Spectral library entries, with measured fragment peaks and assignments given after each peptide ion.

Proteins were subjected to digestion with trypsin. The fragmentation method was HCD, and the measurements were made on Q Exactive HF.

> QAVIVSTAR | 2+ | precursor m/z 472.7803
(120.081) 2136
(127.087) 514
(129.066) 1583
(129.102) 3811
(130.086) 1467
(136.076) 1558
(141.102) 448
(143.118) 1088 AV-CO internal
(147.113) 2089
(154.097) 2617
(155.081) 2172
(158.092) 1205 y1-NH3+
(168.077) 2308
(169.133) 728
(171.113) 512 AV internal
(172.108) 2057 a2+
(173.129) 507
(175.119) 6587 y1+
(181.061) 618
(182.092) 4343 b2-H2O+
(183.076) 503 b2-NH3+
(185.165) 1759 VI-CO internal
(187.107) 507 VS internal
(195.076) 738
(197.129) 794
(198.087) 410
(199.179) 390
(200.103) 2018 b2+
(201.123) 959
(212.104) 1064
(213.088) 463
(213.161) 861 VI internal
(214.214) 812
(215.138) 417
(222.087) 426
(226.082) 709
(226.154) 832
(229.129) 587 y2-NH3+
(230.150) 501
(235.109) 466
(240.098) 2401
(244.093) 627
(244.166) 405
(246.156) 469 y2+
(254.150) 1174
(255.146) 740
(257.160) 392
(258.145) 448
(262.152) 398
(267.109) 487
(272.172) 441
(274.189) 469
(280.128) 414
(281.161) 2128 b3-H2O+
(282.142) 1042 b3-NH3+
(288.203) 1008
(294.147) 818
(299.171) 2275 b3+
(301.189) 430
(316.680) 619
(325.188) 479
(330.177) 392 y3-NH3+
(333.189) 410
(347.205) 671 y3+
(351.132) 657
(356.675) 1202
(365.186) 1329
(367.234) 1331
(368.156) 2201
(371.192) 1564
(394.243) 683 b4-H2O+
(395.229) 1021 b4-NH3+
(400.226) 695
(402.236) 1591
(415.697) 1165
(417.209) 408 y4-NH3+
(421.253) 583
(434.236) 6689 y4+
(445.251) 900
(450.228) 493
(455.267) 397
(463.777) 5527 p-H2O++
(466.233) 2218
(494.202) 903
(515.310) 641
(518.268) 473
(533.304) 10000 y5+
(535.300) 516
(546.299) 2542
(579.317) 645
(618.304) 400
(626.349) 409
(632.352) 3735
(646.389) 7798 y6+
(733.336) 760
(745.458) 6865 y7+
(774.446) 590
(799.448) 662
(816.494) 1454 y8+
(830.392) 626
Est. probability: 99%